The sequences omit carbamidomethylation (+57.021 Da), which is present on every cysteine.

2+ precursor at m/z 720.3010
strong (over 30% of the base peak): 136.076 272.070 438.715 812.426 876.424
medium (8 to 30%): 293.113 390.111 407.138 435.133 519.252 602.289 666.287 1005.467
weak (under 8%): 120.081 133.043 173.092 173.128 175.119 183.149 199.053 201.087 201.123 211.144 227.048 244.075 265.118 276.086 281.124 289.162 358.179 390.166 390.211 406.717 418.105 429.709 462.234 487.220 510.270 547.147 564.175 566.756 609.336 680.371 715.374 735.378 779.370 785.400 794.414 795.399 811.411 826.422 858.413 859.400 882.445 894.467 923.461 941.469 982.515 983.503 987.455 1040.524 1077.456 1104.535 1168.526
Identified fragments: {"175.119": "y1", "289.162": "y2", "390.211": "y3", "519.252": "y4", "666.287": "y5", "779.370": "y6", "876.424": "y7", "438.715": "y7(2+)", "1005.467": "y8", "1168.526": "y9", "272.070": "b2", "435.133": "b3", "564.175": "b4", "602.289": "y5-CH4SO", "715.374": "y6-CH4SO", "812.426": "y7-CH4SO", "858.413": "y7-H2O", "859.400": "y7-NH3", "406.717": "y7-CH4SO(2+)", "429.709": "y7-H2O(2+)", "941.469": "y8-CH4SO", "987.455": "y8-H2O", "1104.535": "y9-CH4SO", "418.105": "b3-NH3", "547.147": "b4-NH3", "133.043": "a1", "244.075": "a2", "407.138": "a3", "183.149": "int PI-CO", "211.144": "int PI", "265.118": "int YE-CO", "293.113": "int YE", "358.179": "int PIM(+15.99)", "390.166": "int YEP", "487.220": "int EPIM(+15.99)", "136.076": "imm Y"}
Top hit: CQ(-17.03)YEPIM(+15.99)ETNR [90%]
Elemental formula: C59H90N16O22S2
Calculated monoisotopic mass: 1438.5857 Da
Mass error: +1.2 ppm
Share of listed intensity explained: 89%
Bonds covered: 9 of 10
Species: Homo sapiens
Precursor neutral mass: 1438.587 Da

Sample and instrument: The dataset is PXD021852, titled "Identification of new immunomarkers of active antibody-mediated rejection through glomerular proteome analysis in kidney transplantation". organism=Homo sapiens. Recorded for this sample: material: laser-microdissected glomeruli from FFPE kidney allograft biopsy. Digestion was done with trypsin. The instrument in this experiment was Orbitrap Fusion Lumos.